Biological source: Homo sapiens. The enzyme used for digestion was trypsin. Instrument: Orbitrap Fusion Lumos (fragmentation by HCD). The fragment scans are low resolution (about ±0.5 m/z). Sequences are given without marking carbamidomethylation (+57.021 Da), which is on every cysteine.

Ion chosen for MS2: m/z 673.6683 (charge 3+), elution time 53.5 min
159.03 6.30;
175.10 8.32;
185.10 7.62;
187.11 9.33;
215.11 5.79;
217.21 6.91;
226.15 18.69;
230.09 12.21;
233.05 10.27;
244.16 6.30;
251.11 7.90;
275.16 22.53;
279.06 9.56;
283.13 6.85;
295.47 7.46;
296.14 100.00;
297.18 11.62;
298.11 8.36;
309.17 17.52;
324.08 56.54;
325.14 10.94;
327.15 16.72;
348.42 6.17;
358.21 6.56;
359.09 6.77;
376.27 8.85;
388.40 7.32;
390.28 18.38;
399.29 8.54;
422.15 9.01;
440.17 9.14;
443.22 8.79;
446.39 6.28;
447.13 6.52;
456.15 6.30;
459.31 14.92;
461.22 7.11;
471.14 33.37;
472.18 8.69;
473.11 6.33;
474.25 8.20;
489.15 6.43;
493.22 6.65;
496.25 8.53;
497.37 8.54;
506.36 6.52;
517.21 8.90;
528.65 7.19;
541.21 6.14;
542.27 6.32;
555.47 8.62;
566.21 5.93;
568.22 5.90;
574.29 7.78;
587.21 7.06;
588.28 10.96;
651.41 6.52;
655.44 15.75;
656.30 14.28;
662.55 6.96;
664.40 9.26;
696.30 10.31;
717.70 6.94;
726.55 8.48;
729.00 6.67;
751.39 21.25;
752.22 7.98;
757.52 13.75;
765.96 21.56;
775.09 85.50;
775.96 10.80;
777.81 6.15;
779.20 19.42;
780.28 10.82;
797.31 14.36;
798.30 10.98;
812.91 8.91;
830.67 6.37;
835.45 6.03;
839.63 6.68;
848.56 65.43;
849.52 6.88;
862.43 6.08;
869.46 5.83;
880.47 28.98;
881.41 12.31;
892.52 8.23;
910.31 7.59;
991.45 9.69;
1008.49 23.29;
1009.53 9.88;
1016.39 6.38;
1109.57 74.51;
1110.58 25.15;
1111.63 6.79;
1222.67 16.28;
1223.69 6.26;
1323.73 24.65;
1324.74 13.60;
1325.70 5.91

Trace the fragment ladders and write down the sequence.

With a charge of 3+, the precursor at m/z 673.6683 amounts to 2017.983 Da as a neutral molecule.

Here is the y series, read from the C-terminus and starting from water plus a proton (19.018):
y2 275.16: +256.14 = a gap consistent with K/Q + K/Q
y3 388.40: +113.24 = L/I
y4 459.31: +70.91 = A
y5 588.28: +128.97 = E
y6 751.39: +163.11 = Y
y7 880.47: +129.08 = E
y8 1008.49: +128.02 = K/Q
y9 1109.57: +101.08 = T
y10 1222.67: +113.10 = L/I
y11 1323.73: +101.06 = T
Taking the last y ion from MH+ leaves 695.26 = an unread stretch

b ions: N-terminus first, starting mass one proton (1.007):
b2 324.08: +323.07 = perhaps C(+57.02) + Y, or H + W (order unknown)
b3 471.14: +147.06 = F
b4 568.22: +97.08 = P
b5 696.30: +128.08 = K/Q
b6 797.31: +101.01 = T
b7 910.31: +113.00 = L/I

What the steps support is [gap 323.07]FP(K/Q)TLT(K/Q)EYEAL[gap 256.14]; they leave the rest open. L stands for leucine or isoleucine, which have the same mass.

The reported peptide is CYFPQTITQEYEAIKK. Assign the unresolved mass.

C[Carbamidomethyl]Y accounts for the 323.07 gap (calc. 323.094).
KK accounts for the 256.14 gap (calc. 256.190).
Calculated mass 2017.982 Da; observed 2017.983 Da.

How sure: 99%
Peak assignments: 275.16 -> y2 | 296.14 -> a2 | 324.08 -> b2 | 376.27 -> y6²⁺ | 388.40 -> y3 | 443.22 -> a3 | 459.31 -> y4 | 471.14 -> b3 | 472.18 -> b3+i | 497.37 -> b8-H2O²⁺ | 506.36 -> b8²⁺ | 517.21 -> y13³⁺ | 555.47 -> y9²⁺ | 568.22 -> b4 | 588.28 -> y5 | 662.55 -> y11²⁺ | 696.30 -> b5 | 726.55 -> y12²⁺ | 751.39 -> y6 | 752.22 -> y6+i | 765.96 -> y13-H2O²⁺ | 775.09 -> y13²⁺ | 779.20 -> b6-H2O | 797.31 -> b6 | 848.56 -> y14²⁺ | 862.43 -> y7-H2O | 880.47 -> y7 | 881.41 -> y7+i | 910.31 -> b7 | 991.45 -> y8-NH3 | 1008.49 -> y8 | 1009.53 -> y8+i | 1109.57 -> y9 | 1110.58 -> y9+i | 1222.67 -> y10 | 1223.69 -> y10+i | 1323.73 -> y11 | 1324.74 -> y11+i